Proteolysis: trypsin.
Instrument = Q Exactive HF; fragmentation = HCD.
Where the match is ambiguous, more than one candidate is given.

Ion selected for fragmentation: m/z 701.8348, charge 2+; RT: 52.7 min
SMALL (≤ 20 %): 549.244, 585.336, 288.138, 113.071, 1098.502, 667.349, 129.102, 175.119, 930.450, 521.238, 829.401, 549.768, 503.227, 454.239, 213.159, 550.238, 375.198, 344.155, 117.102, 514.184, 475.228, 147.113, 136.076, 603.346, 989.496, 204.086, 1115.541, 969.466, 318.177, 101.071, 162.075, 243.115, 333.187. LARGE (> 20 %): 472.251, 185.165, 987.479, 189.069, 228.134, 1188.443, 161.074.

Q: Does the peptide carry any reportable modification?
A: Modifications to report: none.

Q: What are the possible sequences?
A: GMVQGTEDIPGGGGK (99%)

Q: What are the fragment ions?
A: imm(Q) (101.071), y1-H2O (129.102), y1 (147.113), a2 (161.074), a2 13C (162.075), b2 (189.069), int(VQ) (228.134), b3 (288.138), y4 (318.177), y5 (375.198), y6 (472.251), y7 (585.336), y9 (829.401), y10 (930.450), y11-H2O (969.466), y11 (987.479), y12-NH3 (1098.502), y12 (1115.541)

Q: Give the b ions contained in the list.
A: b2 and b3.